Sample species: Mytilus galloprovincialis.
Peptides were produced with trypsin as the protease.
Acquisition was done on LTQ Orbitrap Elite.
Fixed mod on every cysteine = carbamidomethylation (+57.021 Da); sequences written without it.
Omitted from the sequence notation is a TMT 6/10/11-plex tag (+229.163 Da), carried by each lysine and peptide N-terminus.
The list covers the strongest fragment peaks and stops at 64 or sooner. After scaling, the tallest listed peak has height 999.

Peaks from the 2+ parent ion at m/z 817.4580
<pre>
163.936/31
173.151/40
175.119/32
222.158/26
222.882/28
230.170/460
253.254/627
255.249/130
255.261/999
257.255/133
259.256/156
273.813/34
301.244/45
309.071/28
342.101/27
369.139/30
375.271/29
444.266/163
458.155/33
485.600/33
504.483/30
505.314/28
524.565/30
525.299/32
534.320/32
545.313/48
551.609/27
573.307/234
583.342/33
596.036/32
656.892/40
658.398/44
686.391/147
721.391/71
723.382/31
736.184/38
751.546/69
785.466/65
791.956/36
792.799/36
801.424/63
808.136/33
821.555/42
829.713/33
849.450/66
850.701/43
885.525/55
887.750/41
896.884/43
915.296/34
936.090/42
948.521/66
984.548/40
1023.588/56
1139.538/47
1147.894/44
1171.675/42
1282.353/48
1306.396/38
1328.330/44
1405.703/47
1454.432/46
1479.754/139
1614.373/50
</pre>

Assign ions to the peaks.
505.314: y2 +EK
721.391: y4 +SE
849.450: y6 +GA
948.521: y7 +V
444.266: b2 +VD
573.307: b3 +E
686.391: b4 +I
785.466: b5 +V
301.244: a1
545.313: a3
658.398: a4
230.170: intact tag

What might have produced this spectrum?
VDEIVGASEEK (near certain)

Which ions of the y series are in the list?
y2, y4, y6 and y7.

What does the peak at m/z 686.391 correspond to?
m/z: 686.391 | Ion: b4 | Description: the first 4 residues (VDEI), charge 1+